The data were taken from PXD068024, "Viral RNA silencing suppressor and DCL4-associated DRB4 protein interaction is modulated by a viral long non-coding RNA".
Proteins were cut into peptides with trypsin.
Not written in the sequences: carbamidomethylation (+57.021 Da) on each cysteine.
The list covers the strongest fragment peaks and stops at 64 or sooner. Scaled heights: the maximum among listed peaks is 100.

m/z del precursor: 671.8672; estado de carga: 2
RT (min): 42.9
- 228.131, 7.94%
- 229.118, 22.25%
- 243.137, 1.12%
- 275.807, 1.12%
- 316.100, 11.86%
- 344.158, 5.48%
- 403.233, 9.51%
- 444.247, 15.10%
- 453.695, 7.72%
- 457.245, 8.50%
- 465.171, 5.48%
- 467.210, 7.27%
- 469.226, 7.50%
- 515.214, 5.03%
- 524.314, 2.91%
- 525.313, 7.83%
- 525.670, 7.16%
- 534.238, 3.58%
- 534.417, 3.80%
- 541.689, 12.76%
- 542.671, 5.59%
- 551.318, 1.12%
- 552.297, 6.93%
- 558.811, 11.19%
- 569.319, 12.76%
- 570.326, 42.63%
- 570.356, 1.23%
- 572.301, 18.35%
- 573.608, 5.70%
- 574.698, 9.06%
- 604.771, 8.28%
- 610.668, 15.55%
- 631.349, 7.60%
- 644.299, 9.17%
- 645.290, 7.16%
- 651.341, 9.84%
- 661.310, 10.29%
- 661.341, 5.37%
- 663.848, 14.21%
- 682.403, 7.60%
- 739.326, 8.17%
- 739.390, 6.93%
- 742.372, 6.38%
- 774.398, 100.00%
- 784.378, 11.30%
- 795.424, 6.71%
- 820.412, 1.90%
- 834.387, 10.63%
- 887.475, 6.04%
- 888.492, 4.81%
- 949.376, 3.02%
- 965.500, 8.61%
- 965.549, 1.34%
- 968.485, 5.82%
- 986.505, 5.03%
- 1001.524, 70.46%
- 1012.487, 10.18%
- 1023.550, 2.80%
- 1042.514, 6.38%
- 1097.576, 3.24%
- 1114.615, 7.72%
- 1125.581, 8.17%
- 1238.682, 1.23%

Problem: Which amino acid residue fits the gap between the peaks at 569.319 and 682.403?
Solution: The residue matching the gap of 113.084 is leucine or isoleucine (L/I), residue mass 113.084.

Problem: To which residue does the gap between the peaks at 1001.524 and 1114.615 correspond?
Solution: The observed gap, 113.091, agrees with the residue mass of leucine or isoleucine (L/I), 113.084.

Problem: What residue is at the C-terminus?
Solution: The residue is lysine (K).

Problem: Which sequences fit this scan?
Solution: DLINILEEAGQK
Est. probability: 0.99

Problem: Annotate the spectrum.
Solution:
403.233	y4+
661.310	y6+
774.398	y7+
887.475	y8+
444.247	y8++
1001.524	y9+
1114.615	y10+
229.118	b2+
569.319	b5+
682.403	b6+
644.299	y6-NH3+
1097.576	y10-NH3+
551.318	b5-H2O+
552.297	b5-NH3+